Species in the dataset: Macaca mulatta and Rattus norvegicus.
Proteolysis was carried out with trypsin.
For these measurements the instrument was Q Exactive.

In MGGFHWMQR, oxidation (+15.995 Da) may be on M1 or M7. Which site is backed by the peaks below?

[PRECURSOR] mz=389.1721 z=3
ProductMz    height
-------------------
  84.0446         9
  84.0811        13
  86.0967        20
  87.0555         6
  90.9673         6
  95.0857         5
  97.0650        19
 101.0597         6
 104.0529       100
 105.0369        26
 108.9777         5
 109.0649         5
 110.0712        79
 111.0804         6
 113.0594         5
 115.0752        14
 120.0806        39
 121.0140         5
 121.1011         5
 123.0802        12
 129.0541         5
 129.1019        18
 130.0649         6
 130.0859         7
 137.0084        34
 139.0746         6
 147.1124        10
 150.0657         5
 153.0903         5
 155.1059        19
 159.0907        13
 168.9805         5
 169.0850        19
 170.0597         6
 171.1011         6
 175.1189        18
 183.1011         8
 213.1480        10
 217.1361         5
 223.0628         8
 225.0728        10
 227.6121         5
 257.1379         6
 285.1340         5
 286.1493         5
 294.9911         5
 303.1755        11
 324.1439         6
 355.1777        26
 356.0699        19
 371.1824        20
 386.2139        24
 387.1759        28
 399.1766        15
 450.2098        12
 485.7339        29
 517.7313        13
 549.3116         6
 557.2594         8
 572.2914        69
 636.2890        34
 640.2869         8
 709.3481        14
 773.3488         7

The modification is on M7: MGGFHWM[Oxidation]QR. Fits M7, not M1: y5 2+ at 387.1759, y8 2+ at 517.7313 and y4 at 636.2890.

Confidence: 0.99
Matched peaks:
84.04 immonium Q-NH3
104.05 immonium M
110.07 immonium H
120.08 immonium F
159.09 immonium W
175.12 y1
286.15 y2-NH3
303.18 y2
355.18 y5-CH4SO 2+
386.21 y3-CH4SO
387.18 y5 2+
399.18 internal GGFH
450.21 y3
485.73 y8-CH4SO 2+
517.73 y8 2+
572.29 y4-CH4SO
636.29 y4
709.35 y5-CH4SO
773.35 y5